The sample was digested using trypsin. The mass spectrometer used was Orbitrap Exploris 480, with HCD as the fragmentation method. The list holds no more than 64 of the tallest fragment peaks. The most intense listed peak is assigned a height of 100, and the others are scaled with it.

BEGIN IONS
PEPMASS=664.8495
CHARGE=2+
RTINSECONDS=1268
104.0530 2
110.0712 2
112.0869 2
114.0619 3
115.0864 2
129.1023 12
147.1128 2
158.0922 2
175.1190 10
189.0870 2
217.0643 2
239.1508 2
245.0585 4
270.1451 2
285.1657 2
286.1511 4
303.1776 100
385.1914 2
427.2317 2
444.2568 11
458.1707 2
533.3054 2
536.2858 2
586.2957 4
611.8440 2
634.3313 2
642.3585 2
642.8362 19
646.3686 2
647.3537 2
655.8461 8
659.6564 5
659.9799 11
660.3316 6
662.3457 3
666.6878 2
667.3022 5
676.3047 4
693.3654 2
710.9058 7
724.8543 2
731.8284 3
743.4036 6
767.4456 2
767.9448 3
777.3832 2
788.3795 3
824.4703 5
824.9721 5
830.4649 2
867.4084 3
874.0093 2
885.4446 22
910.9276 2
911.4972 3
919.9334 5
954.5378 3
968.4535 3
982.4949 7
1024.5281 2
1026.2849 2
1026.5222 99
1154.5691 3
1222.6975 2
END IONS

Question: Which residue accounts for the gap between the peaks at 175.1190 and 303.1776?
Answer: Peak-to-peak difference 128.0586; matches glutamine (Q), residue mass 128.0586.

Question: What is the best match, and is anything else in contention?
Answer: TSVRPTTPADQR (confident, 99%)

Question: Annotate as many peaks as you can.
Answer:
ion	m/z
y1	175.1190
y2	303.1776
y5	586.2957
y8	885.4446
b2	189.0870
b4	444.2568
b6	642.3585
b7	743.4036
b9	911.4972
b10	1026.5222
b11	1154.5691
y1-NH3	158.0922
y2-H2O	285.1657
y2-NH3	286.1511
y9-NH3	1024.5281
b3-H2O	270.1451
b4-NH3	427.2317
parent-H2O²⁺	655.8461
immonium R-NH3	112.0869

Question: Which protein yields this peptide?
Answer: Lipoprotein (Amuc_0700, B2UQ02), residues 116 to 127.

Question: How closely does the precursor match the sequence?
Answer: The calculated m/z is 664.8495, so the error is 0.0 ppm.

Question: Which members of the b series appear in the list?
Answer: b2, b4, b6, b7, b9, b10 and b11.

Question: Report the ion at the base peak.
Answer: The annotation at m/z 303.1776 is y2, which stands for the last 2 residues (QR), charge 1+.